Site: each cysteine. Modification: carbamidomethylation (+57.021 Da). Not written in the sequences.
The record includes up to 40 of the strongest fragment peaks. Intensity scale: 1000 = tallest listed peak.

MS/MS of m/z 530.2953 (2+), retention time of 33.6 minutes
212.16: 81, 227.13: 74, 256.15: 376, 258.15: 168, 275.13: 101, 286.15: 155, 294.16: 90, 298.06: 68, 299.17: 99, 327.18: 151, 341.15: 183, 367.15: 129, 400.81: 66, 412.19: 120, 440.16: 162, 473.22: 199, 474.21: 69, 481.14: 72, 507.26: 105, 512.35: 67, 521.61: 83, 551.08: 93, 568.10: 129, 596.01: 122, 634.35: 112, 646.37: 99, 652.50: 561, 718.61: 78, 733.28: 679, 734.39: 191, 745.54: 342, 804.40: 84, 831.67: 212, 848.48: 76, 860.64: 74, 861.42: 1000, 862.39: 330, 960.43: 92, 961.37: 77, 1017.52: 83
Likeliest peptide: VVGAPENVFK
Chance of being right: 99%
Calculated monoisotopic mass: 1058.5760 Da
Intensity explained: 47%
Cleavages seen: 6 of 9
Observed mass: 1058.576 Da
Termini: one end was not made by the enzyme
Identified fragments:
212.16: 81 unassigned, 227.13: 74 unassigned, 256.15: 376 b3, 258.15: 168 unassigned, 275.13: 101 unassigned, 286.15: 155 unassigned, 294.16: 90 y2, 298.06: 68 unassigned, 299.17: 99 a4, 327.18: 151 b4, 341.15: 183 unassigned, 367.15: 129 y6^2, 400.81: 66 unassigned, 412.19: 120 unassigned, 440.16: 162 unassigned, 473.22: 199 unassigned, 474.21: 69 unassigned, 481.14: 72 unassigned, 507.26: 105 y4, 512.35: 67 unassigned, 521.61: 83 unassigned, 551.08: 93 unassigned, 568.10: 129 unassigned, 596.01: 122 unassigned, 634.35: 112 unassigned, 646.37: 99 unassigned, 652.50: 561 unassigned, 718.61: 78 unassigned, 733.28: 679 y6, 734.39: 191 y6+i, 745.54: 342 unassigned, 804.40: 84 y7, 831.67: 212 unassigned, 848.48: 76 unassigned, 860.64: 74 unassigned, 861.42: 1000 y8, 862.39: 330 y8+i, 960.43: 92 y9, 961.37: 77 unassigned, 1017.52: 83 unassigned

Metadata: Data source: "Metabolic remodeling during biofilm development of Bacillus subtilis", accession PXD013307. Material from Bacillus subtilis subsp. subtilis NCIB 3610 = ATCC 6051 = DSM 10 was analysed. Recorded for this sample: strain: NCIB 3610; material: pellicle biofilm cells; time: 28 h. Enzymatic digestion was performed using trypsin. Ions fragmented via HCD. Fragments were measured at unit resolution, so match them within 0.5 m/z.